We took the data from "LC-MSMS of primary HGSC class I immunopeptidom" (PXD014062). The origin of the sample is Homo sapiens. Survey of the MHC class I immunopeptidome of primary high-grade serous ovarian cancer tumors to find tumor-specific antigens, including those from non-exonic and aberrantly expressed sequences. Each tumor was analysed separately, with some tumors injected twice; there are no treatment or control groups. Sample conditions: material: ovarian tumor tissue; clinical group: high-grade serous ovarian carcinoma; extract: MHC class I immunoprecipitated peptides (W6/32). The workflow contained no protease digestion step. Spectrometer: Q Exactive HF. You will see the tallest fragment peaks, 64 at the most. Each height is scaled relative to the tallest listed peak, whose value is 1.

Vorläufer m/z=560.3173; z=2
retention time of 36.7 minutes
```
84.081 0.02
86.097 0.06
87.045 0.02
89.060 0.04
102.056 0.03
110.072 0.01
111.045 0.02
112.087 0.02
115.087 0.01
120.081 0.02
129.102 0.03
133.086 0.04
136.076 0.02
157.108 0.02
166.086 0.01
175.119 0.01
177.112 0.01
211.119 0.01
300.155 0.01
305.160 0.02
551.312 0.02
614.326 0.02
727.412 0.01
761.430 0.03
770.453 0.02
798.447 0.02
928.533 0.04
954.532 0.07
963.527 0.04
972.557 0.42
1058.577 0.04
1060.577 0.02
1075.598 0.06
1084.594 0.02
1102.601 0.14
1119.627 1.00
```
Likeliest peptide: RTTPGTLARF
Chance of being right: 0.90
Runners-up: none
Chemical formula: C49H82N16O14 | Explained intensity: 53% | Bond coverage: 6 of 9 | Species: Homo sapiens | Order taken from the database: P4-T6
Annotation: 166.086 = y1; 761.430 = y7; 963.527 = y9; 614.326 = b6; 727.412 = b7; 798.447 = b8; 305.160 = y2-NH3; 770.453 = a8; 551.312 = parent-H2O²⁺; 1119.627 = parent; 86.097 = Imm-L/I; 112.087 = Imm-R-NH3; 120.081 = Imm-F